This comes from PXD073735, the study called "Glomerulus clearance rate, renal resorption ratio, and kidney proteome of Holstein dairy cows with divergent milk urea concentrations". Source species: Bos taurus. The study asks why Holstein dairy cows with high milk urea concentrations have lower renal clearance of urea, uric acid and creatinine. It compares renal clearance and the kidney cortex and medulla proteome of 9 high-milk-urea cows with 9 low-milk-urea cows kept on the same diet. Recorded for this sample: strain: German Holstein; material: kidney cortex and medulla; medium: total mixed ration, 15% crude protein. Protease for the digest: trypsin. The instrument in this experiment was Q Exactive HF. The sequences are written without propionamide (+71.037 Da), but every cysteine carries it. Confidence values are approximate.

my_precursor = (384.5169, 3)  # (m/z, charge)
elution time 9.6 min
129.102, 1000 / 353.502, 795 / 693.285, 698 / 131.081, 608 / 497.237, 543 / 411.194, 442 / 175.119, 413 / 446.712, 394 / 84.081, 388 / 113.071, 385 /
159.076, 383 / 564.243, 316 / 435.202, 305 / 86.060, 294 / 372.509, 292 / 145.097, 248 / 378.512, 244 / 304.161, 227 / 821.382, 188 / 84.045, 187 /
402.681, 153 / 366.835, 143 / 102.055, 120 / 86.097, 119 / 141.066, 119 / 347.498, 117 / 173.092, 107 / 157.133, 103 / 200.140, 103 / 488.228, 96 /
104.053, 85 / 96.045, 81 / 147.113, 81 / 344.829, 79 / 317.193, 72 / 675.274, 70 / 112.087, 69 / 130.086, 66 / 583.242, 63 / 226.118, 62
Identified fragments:
* 175.119 = y1
* 304.161 = y2
* 435.202 = y3
* 564.243 = y4
* 693.285 = y5
* 821.382 = y6
* 411.194 = y6^2
* 446.712 = y7^2
* 497.237 = y8^2
* 159.076 = b2
* 675.274 = y5-H2O
* 402.681 = y6-NH3^2
* 488.228 = y8-H2O^2
* 141.066 = b2-H2O
* 131.081 = a2
* 378.512 = precursor-H2O^3
* 145.097 = int(TA-CO)
* 173.092 = int(TA)
* 200.140 = int(AK)
* 84.045 = imm(E-H2O)
* 84.081 = imm(K-NH3)
* 102.055 = imm(E)
* 104.053 = imm(M)
* 112.087 = imm(R-NH3)
Putative peptide: GTTAKEEMER, probability 99%
Modifications: none
Calculated mass: 1150.5288 Da
Error: +0.0 ppm
Explained intensity: 63%
Backbone bonds with an ion: 8 of 9
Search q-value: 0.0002